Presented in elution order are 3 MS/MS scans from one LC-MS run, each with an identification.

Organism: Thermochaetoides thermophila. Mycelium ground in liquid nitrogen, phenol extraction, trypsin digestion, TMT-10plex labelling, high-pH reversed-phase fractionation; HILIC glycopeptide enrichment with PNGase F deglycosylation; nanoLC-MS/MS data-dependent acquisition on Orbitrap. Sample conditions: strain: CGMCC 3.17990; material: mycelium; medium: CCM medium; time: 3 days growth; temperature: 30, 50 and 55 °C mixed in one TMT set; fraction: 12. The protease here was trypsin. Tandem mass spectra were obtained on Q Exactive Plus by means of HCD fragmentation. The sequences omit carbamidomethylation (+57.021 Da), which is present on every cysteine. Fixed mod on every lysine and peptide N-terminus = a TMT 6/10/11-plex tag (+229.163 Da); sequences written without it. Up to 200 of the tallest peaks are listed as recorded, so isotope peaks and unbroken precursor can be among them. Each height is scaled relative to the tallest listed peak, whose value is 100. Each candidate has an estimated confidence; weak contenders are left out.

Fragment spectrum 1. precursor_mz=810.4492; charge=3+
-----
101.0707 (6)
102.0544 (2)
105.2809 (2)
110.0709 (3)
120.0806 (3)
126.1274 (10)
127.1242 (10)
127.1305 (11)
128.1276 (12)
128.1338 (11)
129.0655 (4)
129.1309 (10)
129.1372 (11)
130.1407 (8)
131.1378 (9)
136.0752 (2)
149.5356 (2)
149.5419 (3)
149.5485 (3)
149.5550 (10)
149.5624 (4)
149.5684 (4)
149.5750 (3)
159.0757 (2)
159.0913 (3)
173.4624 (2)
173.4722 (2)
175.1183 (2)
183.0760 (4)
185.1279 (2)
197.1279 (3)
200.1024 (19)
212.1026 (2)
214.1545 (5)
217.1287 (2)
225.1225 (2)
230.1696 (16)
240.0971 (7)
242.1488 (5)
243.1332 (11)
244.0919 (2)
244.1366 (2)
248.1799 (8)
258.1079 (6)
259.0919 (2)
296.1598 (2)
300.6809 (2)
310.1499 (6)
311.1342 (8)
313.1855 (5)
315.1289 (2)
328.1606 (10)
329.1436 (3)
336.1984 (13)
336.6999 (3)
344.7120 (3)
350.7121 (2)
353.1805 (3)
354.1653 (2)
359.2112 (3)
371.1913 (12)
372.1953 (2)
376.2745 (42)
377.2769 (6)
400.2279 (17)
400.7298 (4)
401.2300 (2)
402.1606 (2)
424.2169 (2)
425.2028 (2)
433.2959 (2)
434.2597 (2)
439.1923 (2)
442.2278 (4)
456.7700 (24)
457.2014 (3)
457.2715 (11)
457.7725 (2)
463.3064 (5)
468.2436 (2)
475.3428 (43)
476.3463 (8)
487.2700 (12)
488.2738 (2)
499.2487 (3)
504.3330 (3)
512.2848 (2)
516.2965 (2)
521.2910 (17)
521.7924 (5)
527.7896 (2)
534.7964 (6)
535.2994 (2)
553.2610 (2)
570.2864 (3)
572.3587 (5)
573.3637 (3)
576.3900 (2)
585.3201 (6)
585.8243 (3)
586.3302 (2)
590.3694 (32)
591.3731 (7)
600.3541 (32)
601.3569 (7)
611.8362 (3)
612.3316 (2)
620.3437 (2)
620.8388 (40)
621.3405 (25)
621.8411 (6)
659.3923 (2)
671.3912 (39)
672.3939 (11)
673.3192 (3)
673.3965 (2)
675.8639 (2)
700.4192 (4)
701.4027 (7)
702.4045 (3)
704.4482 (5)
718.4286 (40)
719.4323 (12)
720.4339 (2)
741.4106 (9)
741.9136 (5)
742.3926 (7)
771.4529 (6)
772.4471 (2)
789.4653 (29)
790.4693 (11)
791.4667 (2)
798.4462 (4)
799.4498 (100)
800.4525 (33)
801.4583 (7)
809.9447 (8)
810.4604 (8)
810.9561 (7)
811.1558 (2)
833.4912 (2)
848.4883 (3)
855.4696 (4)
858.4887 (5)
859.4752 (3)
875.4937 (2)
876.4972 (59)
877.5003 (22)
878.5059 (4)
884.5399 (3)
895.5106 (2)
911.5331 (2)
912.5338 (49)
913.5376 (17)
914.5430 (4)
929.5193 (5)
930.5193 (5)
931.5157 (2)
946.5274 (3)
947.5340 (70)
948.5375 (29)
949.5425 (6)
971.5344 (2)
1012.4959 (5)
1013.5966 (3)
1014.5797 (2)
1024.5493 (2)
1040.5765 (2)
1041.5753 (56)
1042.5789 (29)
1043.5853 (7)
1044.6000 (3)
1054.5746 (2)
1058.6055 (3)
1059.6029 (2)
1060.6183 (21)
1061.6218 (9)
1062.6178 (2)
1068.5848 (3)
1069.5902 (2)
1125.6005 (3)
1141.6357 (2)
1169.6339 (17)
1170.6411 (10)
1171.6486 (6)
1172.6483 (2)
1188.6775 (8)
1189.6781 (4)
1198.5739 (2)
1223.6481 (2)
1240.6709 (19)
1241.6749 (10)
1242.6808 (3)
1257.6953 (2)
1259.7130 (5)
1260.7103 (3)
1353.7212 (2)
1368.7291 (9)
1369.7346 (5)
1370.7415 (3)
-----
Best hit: EQIAQLEQAQIASAQDVK as its M+1 isotope
Reliability: secure, 99%
Lower-ranked matches: none
PTMs: only the fixed ones; Theoretical neutral mass: 2427.3375 Da; Bond coverage: 17 of 17; Species: Chaetomium thermophilum
Peaks accounted for:
imm. Q: 101.0707
imm. E: 102.0544
reporter ion: 126.1274
reporter ion: 127.1242
reporter ion: 127.1305
reporter ion: 128.1276
reporter ion: 128.1338
reporter ion: 129.1309
reporter ion: 129.1372
reporter ion: 130.1407
reporter ion: 131.1378
internal AS: 159.0757
internal IA: 185.1279
internal AQ: 200.1024
internal QI-CO: 214.1545
internal LE-H2O: 225.1225
tag ion: 230.1696
internal EQ-H2O: 240.0971
internal QI: 242.1488
internal LE: 243.1332
internal QD: 244.0919
internal LE 13C: 244.1366
internal EQ: 258.1079
internal EQA-H2O: 311.1342
internal QIA: 313.1855
internal AQD: 315.1289
internal QAQ: 328.1606
internal EQA: 329.1436
y4-H2O(2+): 350.7121
internal QLE-H2O: 353.1805
b1: 359.2112
internal QLE: 371.1913
internal QLE 13C: 372.1953
y1: 376.2745
y1 13C: 377.2769
internal SAQD: 402.1606
internal AQLE: 442.2278
internal EQAQ: 457.2014
y2: 475.3428
y2 13C: 476.3463
b2: 487.2700
b2 13C: 488.2738
internal QLEQ: 499.2487
a3: 572.3587
a3 13C: 573.3637
y3: 590.3694
y3 13C: 591.3731
b3: 600.3541
b3 13C: 601.3569
b4: 671.3912
b4 13C: 672.3939
b4 13C2: 673.3965
y4-H2O: 700.4192
y4-NH3: 701.4027
y4-NH3 13C: 702.4045
y4: 718.4286
y4 13C: 719.4323
y4 13C2: 720.4339
y5-H2O: 771.4529
y5: 789.4653
y5 13C: 790.4693
y5 13C2: 791.4667
b5: 799.4498
b5 13C: 800.4525
b5 13C2: 801.4583
y6-H2O: 858.4887
y6-NH3: 859.4752
y6: 876.4972
y6 13C: 877.5003
y6 13C2: 878.5059
a6: 884.5399
b6-NH3: 895.5106
b6: 912.5338
b6 13C: 913.5376
b6 13C2: 914.5430
y7-H2O: 929.5193
y7-H2O 13C: 930.5193
y7-H2O 13C2: 931.5157
y7: 947.5340
y7 13C: 948.5375
y7 13C2: 949.5425
y16(2+): 971.5344
b7-NH3: 1024.5493
b7: 1041.5753
b7 13C: 1042.5789
b7 13C2: 1043.5853
y8: 1060.6183
y8 13C: 1061.6218
y8 13C2: 1062.6178
a8: 1141.6357
b8: 1169.6339
b8 13C: 1170.6411
b8 13C2: 1171.6486
b8 13C3: 1172.6483
y9: 1188.6775
y9 13C: 1189.6781
b9-NH3: 1223.6481
b9: 1240.6709
b9 13C: 1241.6749
b9 13C2: 1242.6808
y10: 1259.7130
y10 13C: 1260.7103
b10: 1368.7291
b10 13C: 1369.7346
b10 13C2: 1370.7415

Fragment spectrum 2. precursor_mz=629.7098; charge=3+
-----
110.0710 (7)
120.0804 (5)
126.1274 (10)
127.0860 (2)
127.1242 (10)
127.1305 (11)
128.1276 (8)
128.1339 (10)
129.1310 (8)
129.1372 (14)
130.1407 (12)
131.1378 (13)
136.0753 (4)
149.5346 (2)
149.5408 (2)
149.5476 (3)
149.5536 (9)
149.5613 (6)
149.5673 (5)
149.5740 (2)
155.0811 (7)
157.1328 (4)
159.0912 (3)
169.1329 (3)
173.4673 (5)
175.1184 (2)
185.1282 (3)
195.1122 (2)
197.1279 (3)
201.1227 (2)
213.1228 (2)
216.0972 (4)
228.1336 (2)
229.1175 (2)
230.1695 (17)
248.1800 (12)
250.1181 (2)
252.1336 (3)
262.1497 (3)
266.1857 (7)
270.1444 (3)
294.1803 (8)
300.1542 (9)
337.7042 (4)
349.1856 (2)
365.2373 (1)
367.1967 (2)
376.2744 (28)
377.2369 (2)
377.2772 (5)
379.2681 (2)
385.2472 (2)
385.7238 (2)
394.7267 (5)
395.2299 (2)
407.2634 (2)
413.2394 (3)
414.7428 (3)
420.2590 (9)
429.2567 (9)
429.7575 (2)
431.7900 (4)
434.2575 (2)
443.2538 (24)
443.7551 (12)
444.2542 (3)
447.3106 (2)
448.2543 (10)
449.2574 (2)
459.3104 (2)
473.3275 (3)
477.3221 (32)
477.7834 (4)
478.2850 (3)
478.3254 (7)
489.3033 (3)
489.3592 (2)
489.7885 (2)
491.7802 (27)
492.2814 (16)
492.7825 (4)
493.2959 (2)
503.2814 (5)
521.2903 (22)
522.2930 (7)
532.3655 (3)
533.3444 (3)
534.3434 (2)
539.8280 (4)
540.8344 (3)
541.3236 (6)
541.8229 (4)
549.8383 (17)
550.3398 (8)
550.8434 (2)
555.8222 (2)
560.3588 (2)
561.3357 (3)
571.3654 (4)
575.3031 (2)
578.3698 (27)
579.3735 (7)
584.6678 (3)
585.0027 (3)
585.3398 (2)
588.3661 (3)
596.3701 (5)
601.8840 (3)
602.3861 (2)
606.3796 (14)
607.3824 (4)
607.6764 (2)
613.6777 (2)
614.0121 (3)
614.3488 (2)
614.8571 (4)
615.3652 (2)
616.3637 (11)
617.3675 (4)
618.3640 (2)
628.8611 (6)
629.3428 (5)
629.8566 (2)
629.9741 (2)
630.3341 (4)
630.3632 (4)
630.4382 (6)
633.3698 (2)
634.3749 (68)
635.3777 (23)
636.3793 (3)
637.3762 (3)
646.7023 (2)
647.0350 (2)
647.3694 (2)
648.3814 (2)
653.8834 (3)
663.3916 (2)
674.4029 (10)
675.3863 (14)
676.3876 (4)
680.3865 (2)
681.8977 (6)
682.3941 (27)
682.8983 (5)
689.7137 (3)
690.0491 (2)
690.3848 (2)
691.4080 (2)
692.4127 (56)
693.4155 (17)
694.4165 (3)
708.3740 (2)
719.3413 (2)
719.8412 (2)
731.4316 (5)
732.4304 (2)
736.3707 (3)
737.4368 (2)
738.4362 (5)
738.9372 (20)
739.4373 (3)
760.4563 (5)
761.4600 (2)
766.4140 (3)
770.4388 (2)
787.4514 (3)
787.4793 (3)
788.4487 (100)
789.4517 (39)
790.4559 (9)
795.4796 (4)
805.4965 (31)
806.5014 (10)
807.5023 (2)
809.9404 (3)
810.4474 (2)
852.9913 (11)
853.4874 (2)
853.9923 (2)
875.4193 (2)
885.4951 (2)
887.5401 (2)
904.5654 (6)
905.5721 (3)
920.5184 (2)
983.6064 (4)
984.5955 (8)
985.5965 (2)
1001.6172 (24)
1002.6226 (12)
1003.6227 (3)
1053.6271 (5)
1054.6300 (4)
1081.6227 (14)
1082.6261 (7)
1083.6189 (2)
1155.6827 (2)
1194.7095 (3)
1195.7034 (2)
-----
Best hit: FGSLPGPPVINTTK as its M+1 isotope
Reliability: secure, 99%
Lower-ranked matches: none
PTMs: only the fixed ones; Theoretical neutral mass: 1885.1079 Da; Bond coverage: 13 of 13; Species: Chaetomium thermophilum
Peaks accounted for:
imm. F: 120.0804
reporter ion: 126.1274
internal PG-CO: 127.0860
reporter ion: 127.1242
reporter ion: 127.1305
reporter ion: 128.1276
reporter ion: 128.1339
reporter ion: 129.1310
reporter ion: 129.1372
reporter ion: 130.1407
reporter ion: 131.1378
internal PG: 155.0811
internal PV-CO: 169.1329
internal PP: 195.1122
internal PV: 197.1279
internal SL: 201.1227
internal NT: 216.0972
internal IN: 228.1336
tag ion: 230.1695
internal PGP: 252.1336
internal PPV: 294.1803
y4-H2O(2+): 337.7042
internal PGPP: 349.1856
y1: 376.2744
b1: 377.2369
y1 13C: 377.2772
internal PPVI: 407.2634
b2: 434.2575
internal PGPPV: 448.2543
internal PGPPV 13C: 449.2574
y2-H2O: 459.3104
y2: 477.3221
y2 13C: 478.3254
a3: 493.2959
b3-H2O: 503.2814
b3: 521.2903
b3 13C: 522.2930
y8-NH3(2+): 541.3236
y8-NH3(2+) 13C: 541.8229
y8(2+): 549.8383
y8(2+) 13C: 550.3398
y8(2+) 13C2: 550.8434
y3-H2O: 560.3588
internal PGPPVI: 561.3357
y3: 578.3698
y3 13C: 579.3735
a4: 606.3796
a4 13C: 607.3824
b4-H2O: 616.3637
b4-H2O 13C: 617.3675
b4: 634.3749
b4 13C: 635.3777
b4 13C2: 636.3793
y4-H2O: 674.4029
y4-NH3: 675.3863
y4-NH3 13C: 676.3876
y4: 692.4127
y4 13C: 693.4155
y4 13C2: 694.4165
b5: 731.4316
b5 13C: 732.4304
a6: 760.4563
a6 13C: 761.4600
b6-H2O: 770.4388
y5-H2O: 787.4793
b6: 788.4487
b6 13C: 789.4517
b6 13C2: 790.4559
y5: 805.4965
y5 13C: 806.5014
y5 13C2: 807.5023
b7: 885.4951
y6-NH3: 887.5401
y6: 904.5654
y6 13C: 905.5721
y7-H2O: 983.6064
y7-NH3: 984.5955
y7-NH3 13C: 985.5965
y7: 1001.6172
y7 13C: 1002.6226
y7 13C2: 1003.6227
a9: 1053.6271
a9 13C: 1054.6300
b9: 1081.6227
b9 13C: 1082.6261
y9: 1155.6827
b10: 1194.7095
b10 13C: 1195.7034

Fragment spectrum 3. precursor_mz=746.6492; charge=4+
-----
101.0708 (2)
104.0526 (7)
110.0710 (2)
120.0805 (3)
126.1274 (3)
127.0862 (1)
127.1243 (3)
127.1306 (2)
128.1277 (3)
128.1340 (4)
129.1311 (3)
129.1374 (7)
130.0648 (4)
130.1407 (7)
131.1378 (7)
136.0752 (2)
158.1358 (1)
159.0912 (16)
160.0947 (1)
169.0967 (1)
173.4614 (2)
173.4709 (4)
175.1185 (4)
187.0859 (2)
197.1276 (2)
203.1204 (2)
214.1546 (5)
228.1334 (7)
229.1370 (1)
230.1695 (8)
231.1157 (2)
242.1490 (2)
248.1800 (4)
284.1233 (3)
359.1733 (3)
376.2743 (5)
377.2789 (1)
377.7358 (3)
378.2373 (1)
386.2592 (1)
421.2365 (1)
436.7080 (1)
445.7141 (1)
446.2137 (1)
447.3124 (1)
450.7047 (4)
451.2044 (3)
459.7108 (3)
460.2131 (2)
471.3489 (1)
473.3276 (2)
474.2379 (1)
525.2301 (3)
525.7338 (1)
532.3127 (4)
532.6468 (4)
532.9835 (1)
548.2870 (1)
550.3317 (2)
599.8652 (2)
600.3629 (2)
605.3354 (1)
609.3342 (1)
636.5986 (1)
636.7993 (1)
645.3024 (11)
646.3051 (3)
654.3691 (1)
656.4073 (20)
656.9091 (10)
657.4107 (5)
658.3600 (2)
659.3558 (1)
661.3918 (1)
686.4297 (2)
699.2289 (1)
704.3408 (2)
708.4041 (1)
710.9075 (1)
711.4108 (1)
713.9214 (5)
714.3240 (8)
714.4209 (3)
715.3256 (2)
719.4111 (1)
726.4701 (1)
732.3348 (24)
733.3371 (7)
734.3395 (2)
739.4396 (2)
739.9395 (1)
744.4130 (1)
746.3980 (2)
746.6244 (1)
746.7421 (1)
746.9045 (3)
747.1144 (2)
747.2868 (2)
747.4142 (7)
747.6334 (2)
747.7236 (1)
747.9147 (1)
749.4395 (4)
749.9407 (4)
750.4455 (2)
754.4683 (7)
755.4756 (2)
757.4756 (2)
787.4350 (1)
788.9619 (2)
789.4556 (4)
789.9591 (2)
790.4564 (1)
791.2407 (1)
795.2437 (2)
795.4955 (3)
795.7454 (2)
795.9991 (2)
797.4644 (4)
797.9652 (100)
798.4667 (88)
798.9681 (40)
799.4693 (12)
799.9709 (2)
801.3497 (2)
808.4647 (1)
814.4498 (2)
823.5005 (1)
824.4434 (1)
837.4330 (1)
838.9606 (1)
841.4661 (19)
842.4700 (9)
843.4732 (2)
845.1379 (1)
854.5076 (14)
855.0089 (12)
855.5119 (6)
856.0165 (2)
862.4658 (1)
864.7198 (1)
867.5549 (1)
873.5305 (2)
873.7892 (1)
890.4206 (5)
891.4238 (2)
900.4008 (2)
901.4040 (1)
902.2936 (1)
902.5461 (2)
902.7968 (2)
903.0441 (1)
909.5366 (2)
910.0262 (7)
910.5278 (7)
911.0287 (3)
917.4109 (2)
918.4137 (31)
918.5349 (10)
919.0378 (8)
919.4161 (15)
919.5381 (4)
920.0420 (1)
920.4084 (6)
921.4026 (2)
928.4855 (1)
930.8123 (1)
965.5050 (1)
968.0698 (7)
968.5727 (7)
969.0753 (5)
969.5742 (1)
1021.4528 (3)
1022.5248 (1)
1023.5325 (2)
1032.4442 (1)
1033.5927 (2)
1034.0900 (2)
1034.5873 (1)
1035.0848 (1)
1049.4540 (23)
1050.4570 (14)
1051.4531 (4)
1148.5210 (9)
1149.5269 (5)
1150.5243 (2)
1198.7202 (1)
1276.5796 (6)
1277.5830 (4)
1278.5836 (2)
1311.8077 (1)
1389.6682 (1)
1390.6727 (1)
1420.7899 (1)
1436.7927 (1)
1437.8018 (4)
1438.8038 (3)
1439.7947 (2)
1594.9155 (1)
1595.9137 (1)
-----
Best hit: EN(+0.98)GNSWMVQIPADLKPGHYVLR
Reliability: probable, 95%
Lower-ranked matches: none
PTMs: deamidation on N2; Theoretical neutral mass: 2982.5791 Da; Bond coverage: 16 of 21; Species: Chaetomium thermophilum
Peaks accounted for:
imm. Q: 101.0708
imm. M: 104.0526
imm. H: 110.0710
reporter ion: 126.1274
reporter ion: 127.1243
reporter ion: 127.1306
reporter ion: 128.1277
reporter ion: 128.1340
reporter ion: 129.1311
reporter ion: 129.1374
reporter ion: 130.1407
reporter ion: 131.1378
imm. Y: 136.0752
imm. W: 159.0912
imm. W 13C: 160.0947
internal PA: 169.0967
y1: 175.1185
internal MV-CO: 203.1204
internal QI-CO: 214.1546
internal VQ: 228.1334
internal VQ 13C: 229.1370
tag ion: 230.1695
internal MV: 231.1157
internal QI: 242.1490
internal PAD: 284.1233
internal MVQ: 359.1733
y7(2+): 421.2365
internal LK: 471.3489
b2: 474.2379
y12(3+): 532.3127
y12(3+) 13C: 532.6468
y12(3+) 13C2: 532.9835
y4: 550.3317
y8(2+): 599.8652
y8(2+) 13C: 600.3629
b4: 645.3024
b4 13C: 646.3051
y9(2+): 656.4073
y9(2+) 13C: 656.9091
internal ADLK: 657.4107
a5: 704.3408
y10(2+): 713.9214
b5-H2O: 714.3240
y10(2+) 13C: 714.4209
b5-H2O 13C: 715.3256
b5: 732.3348
b5 13C: 733.3371
b5 13C2: 734.3395
y6: 744.4130
y11(2+): 749.4395
y11(2+) 13C: 749.9407
y11(2+) 13C2: 750.4455
internal PADLK: 754.4683
internal PADLK 13C: 755.4756
y12-H2O(2+): 788.9619
y12-NH3(2+): 789.4556
y12-NH3(2+) 13C: 789.9591
y12-NH3(2+) 13C2: 790.4564
y12(2+): 797.9652
y12(2+) 13C: 798.4667
y12(2+) 13C2: 798.9681
y12(2+) 13C3: 799.4693
y7-NH3: 824.4434
y7: 841.4661
y7 13C: 842.4700
y7 13C2: 843.4732
y13(2+): 854.5076
y13(2+) 13C: 855.0089
y13(2+) 13C2: 855.5119
y13(2+) 13C3: 856.0165
a6: 890.4206
a6 13C: 891.4238
b6-H2O: 900.4008
b6-H2O 13C: 901.4040
y14-H2O(2+): 909.5366
y14-NH3(2+): 910.0262
y14-NH3(2+) 13C: 910.5278
y14-NH3(2+) 13C2: 911.0287
b6: 918.4137
y14(2+): 918.5349
y14(2+) 13C: 919.0378
b6 13C: 919.4161
y14(2+) 13C2: 919.5381
y14(2+) 13C3: 920.0420
y15(2+): 968.0698
y15(2+) 13C: 968.5727
y15(2+) 13C2: 969.0753
y15(2+) 13C3: 969.5742
a7: 1021.4528
y16(2+): 1033.5927
y16(2+) 13C: 1034.0900
y16(2+) 13C2: 1034.5873
y16(2+) 13C3: 1035.0848
b7: 1049.4540
b7 13C: 1050.4570
b7 13C2: 1051.4531
b8: 1148.5210
b8 13C: 1149.5269
b8 13C2: 1150.5243
y8: 1198.7202
b9: 1276.5796
b9 13C: 1277.5830
b9 13C2: 1278.5836
y9: 1311.8077
b10: 1389.6682
b10 13C: 1390.6727
y12: 1594.9155
y12 13C: 1595.9137